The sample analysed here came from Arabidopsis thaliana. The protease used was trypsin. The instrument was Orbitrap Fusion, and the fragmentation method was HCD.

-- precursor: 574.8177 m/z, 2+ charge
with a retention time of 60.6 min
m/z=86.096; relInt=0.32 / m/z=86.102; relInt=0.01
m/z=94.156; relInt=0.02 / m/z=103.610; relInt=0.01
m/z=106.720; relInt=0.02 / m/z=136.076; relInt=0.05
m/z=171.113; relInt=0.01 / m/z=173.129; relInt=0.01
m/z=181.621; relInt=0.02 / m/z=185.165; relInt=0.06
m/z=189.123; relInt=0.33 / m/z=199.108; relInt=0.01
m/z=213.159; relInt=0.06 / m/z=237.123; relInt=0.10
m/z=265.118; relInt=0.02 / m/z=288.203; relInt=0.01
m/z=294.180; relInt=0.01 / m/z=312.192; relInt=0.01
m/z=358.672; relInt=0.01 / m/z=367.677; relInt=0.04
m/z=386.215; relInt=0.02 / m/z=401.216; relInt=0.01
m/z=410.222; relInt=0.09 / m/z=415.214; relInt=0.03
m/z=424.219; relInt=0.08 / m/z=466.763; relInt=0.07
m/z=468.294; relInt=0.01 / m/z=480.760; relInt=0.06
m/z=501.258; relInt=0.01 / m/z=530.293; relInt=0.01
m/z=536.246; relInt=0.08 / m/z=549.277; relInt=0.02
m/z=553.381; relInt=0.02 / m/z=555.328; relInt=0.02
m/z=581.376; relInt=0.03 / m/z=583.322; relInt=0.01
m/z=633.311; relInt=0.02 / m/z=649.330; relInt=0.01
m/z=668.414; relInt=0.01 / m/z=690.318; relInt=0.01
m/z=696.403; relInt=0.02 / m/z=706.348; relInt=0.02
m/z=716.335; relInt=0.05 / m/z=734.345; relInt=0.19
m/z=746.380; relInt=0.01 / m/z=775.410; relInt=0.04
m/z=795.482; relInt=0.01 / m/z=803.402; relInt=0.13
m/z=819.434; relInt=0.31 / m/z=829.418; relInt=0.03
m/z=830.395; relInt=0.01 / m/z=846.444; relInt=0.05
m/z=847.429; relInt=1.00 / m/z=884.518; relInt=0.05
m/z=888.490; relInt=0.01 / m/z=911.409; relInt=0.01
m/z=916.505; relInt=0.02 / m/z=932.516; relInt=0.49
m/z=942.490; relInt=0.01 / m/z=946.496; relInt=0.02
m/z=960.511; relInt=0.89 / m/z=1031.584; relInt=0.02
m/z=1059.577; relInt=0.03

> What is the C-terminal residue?
Alanine, symbol A.

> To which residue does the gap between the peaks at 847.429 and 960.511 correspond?
The distance between the peaks is 113.082, which fits the residue mass of leucine or isoleucine (L/I), 113.084.

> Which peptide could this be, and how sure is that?
TYDRPTIIVA [99%]

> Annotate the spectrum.
ion	m/z
y2	189.123
y8	884.518
b2	265.118
b4	536.246
b6	734.345
b6^2+	367.677
b7	847.429
b7^2+	424.219
b8	960.511
b8^2+	480.760
b9	1059.577
b9^2+	530.293
y2-H2O	171.113
b6-H2O	716.335
b6-H2O^2+	358.672
b7-H2O	829.418
b7-NH3	830.395
b7-H2O^2+	415.214
a2	237.123
a6	706.348
a7	819.434
a8	932.516
a9	1031.584
int(IV-CO)	185.165
int(PT)	199.108
int(IV)	213.159
int(PTI-H2O)	294.180
int(PTI)	312.192
int(RPTI)	468.294
L/I immonium	86.096
Y immonium	136.076

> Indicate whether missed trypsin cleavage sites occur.
No, none.

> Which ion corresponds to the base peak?
m/z 847.429 is identified as b7, representing the first 7 residues (TYDRPTI), charge 1+.

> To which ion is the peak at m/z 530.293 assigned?
The ion observed at m/z 530.293 is b9^2+. It represents the first 9 residues (TYDRPTIIV), charge 2+.

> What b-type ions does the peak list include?
b2, b4, b6, b7, b8 and b9.